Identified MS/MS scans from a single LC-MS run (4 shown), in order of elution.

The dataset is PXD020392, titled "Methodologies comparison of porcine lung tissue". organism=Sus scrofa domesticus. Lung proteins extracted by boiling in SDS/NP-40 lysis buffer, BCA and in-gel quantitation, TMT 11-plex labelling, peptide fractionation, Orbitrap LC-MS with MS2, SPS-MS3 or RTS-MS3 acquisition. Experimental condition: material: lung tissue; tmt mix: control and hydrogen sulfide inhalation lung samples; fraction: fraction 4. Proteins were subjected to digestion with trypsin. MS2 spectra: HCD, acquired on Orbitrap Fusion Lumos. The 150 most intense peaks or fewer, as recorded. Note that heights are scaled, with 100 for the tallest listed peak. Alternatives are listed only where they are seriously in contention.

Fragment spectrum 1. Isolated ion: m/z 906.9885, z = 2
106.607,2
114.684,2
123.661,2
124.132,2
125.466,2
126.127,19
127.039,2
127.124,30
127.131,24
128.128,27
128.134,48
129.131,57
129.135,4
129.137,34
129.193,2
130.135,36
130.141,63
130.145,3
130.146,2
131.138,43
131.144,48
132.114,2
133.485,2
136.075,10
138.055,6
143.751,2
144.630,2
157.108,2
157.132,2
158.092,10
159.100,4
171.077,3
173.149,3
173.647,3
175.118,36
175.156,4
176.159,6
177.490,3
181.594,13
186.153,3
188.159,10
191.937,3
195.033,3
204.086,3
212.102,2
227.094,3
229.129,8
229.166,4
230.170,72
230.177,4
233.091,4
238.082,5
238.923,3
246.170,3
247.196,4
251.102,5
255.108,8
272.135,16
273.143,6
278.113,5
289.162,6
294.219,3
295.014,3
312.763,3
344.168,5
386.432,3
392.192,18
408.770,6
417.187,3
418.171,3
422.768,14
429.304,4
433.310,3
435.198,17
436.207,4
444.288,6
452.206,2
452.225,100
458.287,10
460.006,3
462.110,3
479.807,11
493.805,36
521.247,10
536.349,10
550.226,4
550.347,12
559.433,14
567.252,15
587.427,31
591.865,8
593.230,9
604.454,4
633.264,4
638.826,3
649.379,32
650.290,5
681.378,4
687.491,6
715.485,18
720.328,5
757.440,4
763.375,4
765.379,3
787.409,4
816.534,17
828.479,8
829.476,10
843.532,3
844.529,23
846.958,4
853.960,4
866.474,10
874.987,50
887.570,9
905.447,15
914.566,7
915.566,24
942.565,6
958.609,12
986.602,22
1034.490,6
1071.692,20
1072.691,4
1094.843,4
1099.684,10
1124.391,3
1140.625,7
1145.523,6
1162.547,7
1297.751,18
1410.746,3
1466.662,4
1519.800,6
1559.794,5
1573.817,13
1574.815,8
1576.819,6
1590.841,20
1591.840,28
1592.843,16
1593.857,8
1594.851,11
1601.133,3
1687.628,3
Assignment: (tmt)-K(tmt)QEAAIM(ox)DYNR
Estimated probability: 0.99
Labelled peaks: {"126.127": "reporter", "127.124": "reporter", "127.131": "reporter", "128.128": "reporter", "128.134": "reporter", "129.131": "reporter", "129.135": "reporter", "129.137": "reporter", "130.135": "reporter", "130.141": "reporter", "130.145": "reporter", "130.146": "reporter", "131.138": "reporter", "131.144": "reporter", "136.075": "imm. Y", "157.108": "y(1)-H2O", "158.092": "y(1)-NH3", "175.118": "y(1)", "230.170": "tag ion", "272.135": "y(2)-NH3", "289.162": "y(2)", "435.198": "y(3)-NH3", "452.225": "y(3)", "493.805": "b(5)(2+)", "550.226": "y(4)-NH3", "550.347": "b(6)(2+)", "559.433": "a(1)", "567.252": "y(4)", "587.427": "b(1)", "650.290": "y(5)-CH4SO", "681.378": "b(8)(2+)", "687.491": "a(2)", "715.485": "b(2)", "763.375": "y(6)-CH4SO", "816.534": "a(3)", "844.529": "b(3)", "874.987": "p-CH4SO(2+)", "887.570": "a(4)", "905.447": "y(8)-CH4SO", "915.566": "b(4)", "958.609": "a(5)", "986.602": "b(5)", "1034.490": "y(9)-CH4SO", "1071.692": "a(6)", "1072.691": "a(6) isotope", "1099.684": "b(6)", "1162.547": "y(10)-CH4SO", "1297.751": "b(8)-CH4SO"}

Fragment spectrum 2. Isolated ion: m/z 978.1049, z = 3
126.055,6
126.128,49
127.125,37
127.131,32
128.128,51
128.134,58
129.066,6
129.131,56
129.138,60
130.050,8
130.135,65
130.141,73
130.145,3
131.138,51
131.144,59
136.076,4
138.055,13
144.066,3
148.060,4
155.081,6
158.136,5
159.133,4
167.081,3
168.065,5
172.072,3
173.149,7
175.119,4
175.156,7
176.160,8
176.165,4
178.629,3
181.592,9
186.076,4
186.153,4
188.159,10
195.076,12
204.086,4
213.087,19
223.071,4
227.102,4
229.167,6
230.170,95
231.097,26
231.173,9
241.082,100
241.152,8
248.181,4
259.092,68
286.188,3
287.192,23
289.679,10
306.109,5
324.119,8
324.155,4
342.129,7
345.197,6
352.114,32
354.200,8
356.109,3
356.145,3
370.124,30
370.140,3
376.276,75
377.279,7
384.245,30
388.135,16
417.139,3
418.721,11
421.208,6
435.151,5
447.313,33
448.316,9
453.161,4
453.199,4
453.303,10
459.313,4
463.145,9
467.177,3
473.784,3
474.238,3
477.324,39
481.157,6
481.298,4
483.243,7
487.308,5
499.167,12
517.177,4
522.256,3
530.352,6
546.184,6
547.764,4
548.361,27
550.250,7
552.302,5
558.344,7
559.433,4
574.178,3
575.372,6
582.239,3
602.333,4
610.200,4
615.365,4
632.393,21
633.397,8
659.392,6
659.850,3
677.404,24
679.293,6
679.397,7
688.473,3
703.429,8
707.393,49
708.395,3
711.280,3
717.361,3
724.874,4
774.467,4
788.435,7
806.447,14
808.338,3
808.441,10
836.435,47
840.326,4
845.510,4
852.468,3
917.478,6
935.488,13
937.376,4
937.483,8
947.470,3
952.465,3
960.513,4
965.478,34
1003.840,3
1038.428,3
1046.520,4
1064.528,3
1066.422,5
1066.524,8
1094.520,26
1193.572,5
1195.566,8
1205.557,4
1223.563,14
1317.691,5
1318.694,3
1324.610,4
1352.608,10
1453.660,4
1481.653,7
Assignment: (tmt)-GPPPEEEEEEEEEEEEEEATK(tmt)
Estimated probability: 0.99
Labelled peaks: {"126.128": "reporter", "127.125": "reporter", "127.131": "reporter", "128.128": "reporter", "128.134": "reporter", "129.131": "reporter", "129.138": "reporter", "130.135": "reporter", "130.141": "reporter", "130.145": "reporter", "131.138": "reporter", "131.144": "reporter", "230.170": "tag ion", "231.173": "tag ion isotope", "287.192": "b(1)", "324.155": "int. PPE", "356.145": "int. PEE", "370.124": "int. EEE-H2O", "376.276": "y(1)", "377.279": "y(1) isotope", "384.245": "b(2)", "388.135": "int. EEE", "421.208": "int. PPPE", "453.199": "int. PPEE", "453.303": "a(3)", "459.313": "y(2)-H2O", "477.324": "y(2)", "481.298": "b(3)", "517.177": "int. EEEE", "530.352": "y(3)-H2O", "548.361": "y(3)", "550.250": "int. PPPEE", "582.239": "int. PPEEE", "659.392": "y(4)-H2O", "677.404": "y(4)", "679.293": "int. PPPEEE", "679.397": "a(5)", "707.393": "b(5)", "708.395": "b(5) isotope", "711.280": "int. PPEEEE", "788.435": "y(5)-H2O", "806.447": "y(5)", "808.441": "a(6)", "836.435": "b(6)", "917.478": "y(6)-H2O", "935.488": "y(6)", "937.483": "a(7)", "947.470": "b(7)-H2O", "965.478": "b(7)", "1046.520": "y(7)-H2O", "1064.528": "y(7)", "1066.524": "a(8)", "1094.520": "b(8)", "1193.572": "y(8)", "1195.566": "a(9)", "1205.557": "b(9)-H2O", "1223.563": "b(9)", "1324.610": "a(10)", "1352.608": "b(10)", "1453.660": "a(11)", "1481.653": "b(11)"}

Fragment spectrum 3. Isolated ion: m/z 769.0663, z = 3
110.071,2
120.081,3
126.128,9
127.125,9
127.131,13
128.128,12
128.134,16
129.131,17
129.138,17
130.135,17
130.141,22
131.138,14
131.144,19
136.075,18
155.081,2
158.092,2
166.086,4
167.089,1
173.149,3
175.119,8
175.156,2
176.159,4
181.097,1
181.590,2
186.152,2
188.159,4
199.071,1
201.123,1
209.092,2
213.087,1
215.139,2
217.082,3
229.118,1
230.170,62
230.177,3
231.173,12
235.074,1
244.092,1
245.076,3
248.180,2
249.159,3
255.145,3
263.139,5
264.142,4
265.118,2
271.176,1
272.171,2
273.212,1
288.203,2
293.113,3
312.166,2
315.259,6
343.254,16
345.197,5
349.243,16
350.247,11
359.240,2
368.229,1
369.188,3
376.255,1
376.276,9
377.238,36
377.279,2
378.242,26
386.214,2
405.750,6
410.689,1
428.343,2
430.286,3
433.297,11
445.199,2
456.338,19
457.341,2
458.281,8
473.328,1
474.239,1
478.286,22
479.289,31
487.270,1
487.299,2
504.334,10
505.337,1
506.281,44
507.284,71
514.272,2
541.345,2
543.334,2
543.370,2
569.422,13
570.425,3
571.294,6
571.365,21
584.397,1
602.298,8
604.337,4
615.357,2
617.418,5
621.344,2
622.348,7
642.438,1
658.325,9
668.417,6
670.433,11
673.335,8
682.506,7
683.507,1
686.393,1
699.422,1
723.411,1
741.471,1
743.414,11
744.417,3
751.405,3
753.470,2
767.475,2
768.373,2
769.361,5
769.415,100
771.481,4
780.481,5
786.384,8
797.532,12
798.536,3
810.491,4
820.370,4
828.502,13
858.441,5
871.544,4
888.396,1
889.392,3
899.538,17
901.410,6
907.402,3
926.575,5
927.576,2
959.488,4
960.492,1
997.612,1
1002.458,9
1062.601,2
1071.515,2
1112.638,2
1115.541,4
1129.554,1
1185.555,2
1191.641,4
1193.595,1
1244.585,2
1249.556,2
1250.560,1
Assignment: (tmt)-IIILDEADSM(ox)TDGAQQALR
Estimated probability: 0.99
Labelled peaks: {"126.128": "reporter", "127.125": "reporter", "127.131": "reporter", "128.128": "reporter", "128.134": "reporter", "129.131": "reporter", "129.138": "reporter", "130.135": "reporter", "130.141": "reporter", "131.138": "reporter", "131.144": "reporter", "158.092": "y(1)-NH3", "175.119": "y(1)", "230.170": "tag ion", "231.173": "tag ion isotope", "271.176": "y(2)-NH3", "288.203": "y(2)", "315.259": "a(1)", "343.254": "b(1)", "359.240": "y(3)", "428.343": "a(2)", "456.338": "b(2)", "457.341": "b(2) isotope", "487.299": "y(4)", "569.422": "b(3)", "570.425": "b(3) isotope", "615.357": "y(5)", "682.506": "b(4)", "683.507": "b(4) isotope", "686.393": "y(6)", "743.414": "y(7)", "744.417": "y(7) isotope", "797.532": "b(5)", "798.536": "b(5) isotope", "858.441": "y(8)", "926.575": "b(6)", "927.576": "b(6) isotope", "959.488": "y(9)", "960.492": "y(9) isotope", "997.612": "b(7)", "1112.638": "b(8)", "1129.554": "y(11)-CH4SO", "1244.585": "y(12)-CH4SO"}

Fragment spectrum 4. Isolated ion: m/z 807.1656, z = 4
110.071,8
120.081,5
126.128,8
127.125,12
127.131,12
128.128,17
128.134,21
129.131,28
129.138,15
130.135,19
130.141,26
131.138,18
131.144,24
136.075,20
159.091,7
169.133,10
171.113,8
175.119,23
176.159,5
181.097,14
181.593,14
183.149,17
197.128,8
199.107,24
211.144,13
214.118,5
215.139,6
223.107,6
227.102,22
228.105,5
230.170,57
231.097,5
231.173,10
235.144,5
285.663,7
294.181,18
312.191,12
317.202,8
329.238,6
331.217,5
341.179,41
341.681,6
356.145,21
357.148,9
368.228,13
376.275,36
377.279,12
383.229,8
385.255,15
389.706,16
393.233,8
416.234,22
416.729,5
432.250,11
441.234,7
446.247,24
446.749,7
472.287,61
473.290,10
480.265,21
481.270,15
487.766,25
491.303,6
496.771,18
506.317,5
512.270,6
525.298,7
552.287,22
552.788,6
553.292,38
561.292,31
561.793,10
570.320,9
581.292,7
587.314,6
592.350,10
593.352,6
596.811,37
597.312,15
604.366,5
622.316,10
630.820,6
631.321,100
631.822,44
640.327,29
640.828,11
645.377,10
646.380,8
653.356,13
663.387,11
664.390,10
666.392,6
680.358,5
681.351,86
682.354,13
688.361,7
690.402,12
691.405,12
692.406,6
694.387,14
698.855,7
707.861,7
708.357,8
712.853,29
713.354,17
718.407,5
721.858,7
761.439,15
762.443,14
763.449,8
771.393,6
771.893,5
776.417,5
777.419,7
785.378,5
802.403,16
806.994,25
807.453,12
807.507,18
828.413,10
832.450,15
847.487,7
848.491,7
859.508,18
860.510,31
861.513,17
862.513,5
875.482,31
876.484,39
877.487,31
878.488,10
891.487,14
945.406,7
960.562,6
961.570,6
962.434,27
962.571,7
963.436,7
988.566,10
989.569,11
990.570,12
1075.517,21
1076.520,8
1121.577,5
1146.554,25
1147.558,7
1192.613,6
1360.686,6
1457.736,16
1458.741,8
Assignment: (tmt)-ADHQPLTEASYVNLPTIALC(cam)NTDSPLR
Estimated probability: 0.99
Labelled peaks: {"110.071": "imm. H", "126.128": "reporter", "127.125": "reporter", "127.131": "reporter", "128.128": "reporter", "128.134": "reporter", "129.131": "reporter", "129.138": "reporter", "130.135": "reporter", "130.141": "reporter", "131.138": "reporter", "131.144": "reporter", "136.075": "imm. Y", "171.113": "int. PT-CO", "175.119": "y(1)", "181.097": "int. PT-H2O", "183.149": "int. PL-CO", "197.128": "int. LT-H2O", "199.107": "int. PT", "211.144": "int. PL", "214.118": "int. VN", "215.139": "int. LT", "230.170": "tag ion", "231.097": "int. TE", "231.173": "tag ion isotope", "294.181": "int. PLT-H2O", "312.191": "int. PLT", "341.179": "b(4)(2+)", "341.681": "b(4)(2+) isotope", "368.228": "y(3)-NH3", "383.229": "int. PTIA", "385.255": "y(3)", "389.706": "b(5)(2+)", "416.234": "b(2)", "441.234": "int. PLTE", "446.247": "b(6)(2+)", "446.749": "b(6)(2+) isotope", "472.287": "y(4)", "473.290": "y(4) isotope", "487.766": "b(7)-H2O(2+)", "496.771": "b(7)(2+)", "512.270": "int. PLTEA", "525.298": "a(3)", "552.287": "b(8)-H2O(2+)", "552.788": "b(8)-H2O(2+) isotope", "553.292": "b(3)", "561.292": "b(8)(2+)", "561.793": "b(8)(2+) isotope", "587.314": "y(5)", "596.811": "b(9)(2+)", "597.312": "b(9)(2+) isotope", "631.321": "b(10)-H2O(2+)", "631.822": "b(10)-H2O(2+) isotope", "640.327": "b(10)(2+)", "640.828": "b(10)(2+) isotope", "653.356": "a(4)", "681.351": "b(4)", "682.354": "b(4) isotope", "688.361": "y(6)", "712.853": "b(11)-H2O(2+)", "713.354": "b(11)-H2O(2+) isotope", "721.858": "b(11)(2+)", "771.393": "b(12)(2+)", "771.893": "b(12)(2+) isotope", "785.378": "y(7)-NH3", "802.403": "y(7)", "828.413": "b(13)(2+)", "891.487": "b(6)", "945.406": "y(8)-NH3", "962.434": "y(8)", "963.436": "y(8) isotope", "1075.517": "y(9)", "1076.520": "y(9) isotope", "1121.577": "b(8)", "1146.554": "y(10)", "1147.558": "y(10) isotope", "1192.613": "b(9)", "1360.686": "y(12)", "1457.736": "y(13)", "1458.741": "y(13) isotope"}
Likely co-fragmented peptide: (tmt)-SYPIANIPEELTPVATDK(tmt) [z=3] - y(1) 376.275, b(2) 480.265, y(2) 491.303, y(3) 592.350, y(4) 663.387, b(4) 690.402, b(5) 761.439, y(6) 859.508, b(6) 875.482, b(7) 988.566